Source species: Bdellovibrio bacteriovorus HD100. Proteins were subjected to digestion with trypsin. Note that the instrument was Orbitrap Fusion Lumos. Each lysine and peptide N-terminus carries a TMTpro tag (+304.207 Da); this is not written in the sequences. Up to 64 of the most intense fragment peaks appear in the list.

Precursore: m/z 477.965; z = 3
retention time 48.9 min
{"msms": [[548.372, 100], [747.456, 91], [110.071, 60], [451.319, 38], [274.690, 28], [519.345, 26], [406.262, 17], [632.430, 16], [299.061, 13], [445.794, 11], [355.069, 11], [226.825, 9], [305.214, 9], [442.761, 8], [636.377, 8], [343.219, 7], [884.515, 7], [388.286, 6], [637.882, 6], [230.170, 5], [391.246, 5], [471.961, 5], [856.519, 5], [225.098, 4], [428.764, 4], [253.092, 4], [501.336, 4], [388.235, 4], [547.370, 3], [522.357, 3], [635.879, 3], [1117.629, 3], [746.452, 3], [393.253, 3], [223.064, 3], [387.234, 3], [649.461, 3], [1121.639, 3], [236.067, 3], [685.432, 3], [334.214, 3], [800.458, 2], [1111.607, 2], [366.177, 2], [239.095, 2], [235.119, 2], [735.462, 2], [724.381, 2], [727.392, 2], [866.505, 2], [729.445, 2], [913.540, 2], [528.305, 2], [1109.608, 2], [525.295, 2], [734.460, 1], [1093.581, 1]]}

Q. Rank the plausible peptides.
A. TILDHPK (almost certain)

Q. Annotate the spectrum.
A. imm H (110.071), internal DH-CO (225.098), internal HP (235.119), internal DH (253.092), y2++ (274.690), intact tag (305.214), y3++ (343.219), internal LDH (366.177), b1+ (406.262), b5++ (442.761), y1+ (451.319), prec-H2O+++ (471.961), b2-H2O+ (501.336), b2+ (519.345), y2+ (548.372), b3+ (632.430), y3+ (685.432), b4-H2O+ (729.445), b4+ (747.456), y4+ (800.458), a5+ (856.519), b5-H2O+ (866.505), b5+ (884.515), y5+ (913.540)

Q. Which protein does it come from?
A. Pyruvate carboxylase (Bd3861, Q6MGR3), residues 426 to 432.

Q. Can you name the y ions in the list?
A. y1, y2, y3, y4 and y5.

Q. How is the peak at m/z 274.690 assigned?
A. For m/z 274.690, the assignment is y2++: the last 2 residues (PK), charge 2+.